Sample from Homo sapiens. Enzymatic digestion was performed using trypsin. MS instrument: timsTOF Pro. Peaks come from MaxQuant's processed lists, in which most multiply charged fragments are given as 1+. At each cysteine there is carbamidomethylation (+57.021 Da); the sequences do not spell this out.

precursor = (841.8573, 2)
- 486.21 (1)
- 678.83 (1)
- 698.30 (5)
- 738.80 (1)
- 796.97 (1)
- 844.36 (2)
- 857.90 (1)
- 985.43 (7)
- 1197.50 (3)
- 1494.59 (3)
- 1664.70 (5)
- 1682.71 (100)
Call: ERPQETEDPDHCLG (low)
Peak assignments: 486.21 = y4 | 698.30 = y6 | 985.43 = b8 | 1197.50 = b10 | 1494.59 = b12 | 738.80 = b12-H2O++ | 1682.71 = precursor